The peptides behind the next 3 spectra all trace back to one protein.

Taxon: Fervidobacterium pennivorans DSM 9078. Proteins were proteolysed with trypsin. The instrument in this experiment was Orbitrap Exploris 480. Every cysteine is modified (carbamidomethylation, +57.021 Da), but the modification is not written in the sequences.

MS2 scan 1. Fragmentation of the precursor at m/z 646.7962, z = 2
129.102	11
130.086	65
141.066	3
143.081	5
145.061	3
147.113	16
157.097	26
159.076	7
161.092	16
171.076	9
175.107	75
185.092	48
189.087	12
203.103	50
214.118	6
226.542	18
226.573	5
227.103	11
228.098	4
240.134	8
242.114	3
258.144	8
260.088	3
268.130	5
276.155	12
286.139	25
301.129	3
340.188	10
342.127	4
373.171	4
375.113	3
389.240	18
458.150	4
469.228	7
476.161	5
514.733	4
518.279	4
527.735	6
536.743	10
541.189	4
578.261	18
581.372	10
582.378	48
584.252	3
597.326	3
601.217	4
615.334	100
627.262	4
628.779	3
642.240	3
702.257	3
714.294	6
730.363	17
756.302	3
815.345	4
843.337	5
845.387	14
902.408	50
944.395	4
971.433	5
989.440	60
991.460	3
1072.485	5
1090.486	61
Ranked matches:
* TTTSGDDPELEK - confident, 99%
Peak identities:
m/z 147.113: y1
m/z 276.155: y2
m/z 389.240: y3
m/z 518.279: y4
m/z 615.334: y5
m/z 730.363: y6
m/z 845.387: y7
m/z 902.408: y8
m/z 989.440: y9
m/z 1090.486: y10
m/z 203.103: b2
m/z 129.102: y1-H2O
m/z 130.086: y1-NH3
m/z 258.144: y2-H2O
m/z 597.326: y5-H2O
m/z 971.433: y9-H2O
m/z 1072.485: y10-H2O
m/z 536.743: y10-H2O^2+
m/z 185.092: b2-H2O
m/z 286.139: b3-H2O
m/z 373.171: b4-H2O
m/z 175.107: a2
m/z 145.061: internal-SG
m/z 161.092: internal-TS-CO
m/z 171.076: internal-TS-H2O
m/z 189.087: internal-TS
m/z 227.103: internal-PE
m/z 260.088: internal-SGD
m/z 340.188: internal-PEL
m/z 342.127: internal-DPE
m/z 375.113: internal-SGDD
m/z 469.228: internal-PELE

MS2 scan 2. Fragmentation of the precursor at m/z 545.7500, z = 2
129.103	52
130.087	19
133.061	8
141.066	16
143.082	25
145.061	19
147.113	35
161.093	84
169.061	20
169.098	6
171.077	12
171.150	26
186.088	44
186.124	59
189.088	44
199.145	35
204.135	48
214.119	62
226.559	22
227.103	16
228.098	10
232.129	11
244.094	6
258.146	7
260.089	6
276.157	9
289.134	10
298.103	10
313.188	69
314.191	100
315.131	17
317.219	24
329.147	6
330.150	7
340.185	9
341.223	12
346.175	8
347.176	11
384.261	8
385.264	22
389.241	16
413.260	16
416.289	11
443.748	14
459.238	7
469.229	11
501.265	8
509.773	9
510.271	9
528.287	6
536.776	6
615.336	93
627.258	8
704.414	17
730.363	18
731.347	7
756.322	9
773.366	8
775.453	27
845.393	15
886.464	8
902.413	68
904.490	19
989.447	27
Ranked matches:
* TSGDDPELEK - confident, 99%
Peak identities:
m/z 147.113: y1
m/z 276.157: y2
m/z 389.241: y3
m/z 615.336: y5
m/z 730.363: y6
m/z 845.393: y7
m/z 902.413: y8
m/z 989.447: y9
m/z 189.088: b2
m/z 129.103: y1-H2O
m/z 130.087: y1-NH3
m/z 258.146: y2-H2O
m/z 171.077: b2-H2O
m/z 228.098: b3-H2O
m/z 161.093: a2
m/z 260.089: internal-SGD
m/z 340.185: internal-PEL
m/z 469.229: internal-PELE

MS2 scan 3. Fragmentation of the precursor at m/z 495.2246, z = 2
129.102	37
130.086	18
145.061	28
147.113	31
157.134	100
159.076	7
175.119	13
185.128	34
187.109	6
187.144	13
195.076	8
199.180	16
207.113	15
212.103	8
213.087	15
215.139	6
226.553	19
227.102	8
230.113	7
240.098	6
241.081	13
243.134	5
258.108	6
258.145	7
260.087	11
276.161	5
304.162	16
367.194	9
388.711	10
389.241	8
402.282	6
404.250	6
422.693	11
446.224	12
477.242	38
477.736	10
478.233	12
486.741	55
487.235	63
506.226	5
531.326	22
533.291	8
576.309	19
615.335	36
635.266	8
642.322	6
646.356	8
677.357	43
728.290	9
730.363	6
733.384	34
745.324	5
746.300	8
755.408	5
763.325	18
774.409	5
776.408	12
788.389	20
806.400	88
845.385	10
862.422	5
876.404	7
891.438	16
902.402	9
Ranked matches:
* SGDDPELEK - confident, 99%
Peak identities:
m/z 147.113: y1
m/z 276.161: y2
m/z 389.241: y3
m/z 615.335: y5
m/z 730.363: y6
m/z 845.385: y7
m/z 902.402: y8
m/z 145.061: b2
m/z 260.087: b3
m/z 129.102: y1-H2O
m/z 130.086: y1-NH3
m/z 258.145: y2-H2O

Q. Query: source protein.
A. Peptidase family protein (Ferpe_1344, H9UD28).

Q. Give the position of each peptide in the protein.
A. TTTSGDDPELEK (223-234), TSGDDPELEK (225-234), SGDDPELEK (226-234).

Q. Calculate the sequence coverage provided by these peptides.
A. Of 335 residues, they cover 12 (4%).